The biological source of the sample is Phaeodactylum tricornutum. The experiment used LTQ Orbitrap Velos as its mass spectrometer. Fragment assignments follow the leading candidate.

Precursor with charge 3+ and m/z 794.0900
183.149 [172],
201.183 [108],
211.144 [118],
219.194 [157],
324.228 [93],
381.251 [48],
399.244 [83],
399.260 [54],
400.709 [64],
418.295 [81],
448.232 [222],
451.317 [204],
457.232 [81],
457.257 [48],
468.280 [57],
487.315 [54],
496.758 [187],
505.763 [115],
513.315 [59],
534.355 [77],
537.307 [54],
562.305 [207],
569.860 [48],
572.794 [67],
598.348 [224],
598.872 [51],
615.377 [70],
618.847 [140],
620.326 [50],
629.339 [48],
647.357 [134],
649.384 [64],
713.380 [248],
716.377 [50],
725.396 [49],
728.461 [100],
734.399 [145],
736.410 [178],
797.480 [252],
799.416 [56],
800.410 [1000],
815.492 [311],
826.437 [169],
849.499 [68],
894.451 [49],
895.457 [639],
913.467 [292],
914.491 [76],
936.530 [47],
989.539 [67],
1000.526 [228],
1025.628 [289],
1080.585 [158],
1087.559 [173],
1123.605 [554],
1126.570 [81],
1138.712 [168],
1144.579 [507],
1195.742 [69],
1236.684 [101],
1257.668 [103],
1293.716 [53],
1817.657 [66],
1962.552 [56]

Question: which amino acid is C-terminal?
Lysine, K.

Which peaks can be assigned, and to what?
int. PL-CO (183.149) | int. PL (211.144) | int. PLL (324.228) | int. PLLG (381.251) | y4++ (400.709) | b1+ (418.295) | y1+ (451.317) | int. PLLGS (468.280) | b2-H3PO4+ (487.315) | y2-CH4SO+ (534.355) | y8++ (572.794) | y2+ (598.348) | b3-H3PO4+ (615.377) | y9-H2O++ (620.326) | y9++ (629.339) | y3-CH4SO+ (649.384) | y11-H2O++ (725.396) | b4-H3PO4+ (728.461) | y11++ (734.399) | y4-CH4SO+ (736.410) | y4+ (800.410) | b5-H3PO4+ (815.492) | b4+ (826.437) | y5-CH4SO+ (849.499) | b5-H2O+ (895.457) | b5+ (913.467) | y6-CH4SO+ (936.530) | y6+ (1000.526) | b7-H3PO4+ (1025.628) | y8-CH4SO+ (1080.585) | y7+ (1087.559) | b7+ (1123.605) | y8-H2O+ (1126.570) | b8-H3PO4+ (1138.712) | y8+ (1144.579) | b9-H3PO4+ (1195.742) | b8+ (1236.684) | y9+ (1257.668) | b9+ (1293.716)

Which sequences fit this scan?
(itraq8)-LS(ph)QLSPLLGSSLSDM(ox)K(itraq8) [very strong, 98%]

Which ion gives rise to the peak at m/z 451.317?
The signal at m/z 451.317 corresponds to y1+, namely the last residue (K), charge 1+.

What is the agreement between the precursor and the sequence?
Error in ppm: -4.2 (calculated m/z 794.0933).

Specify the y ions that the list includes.
y1, y2, y4, y6, y7, y8, y9 and y11.

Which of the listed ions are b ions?
b1, b4, b5, b7, b8 and b9.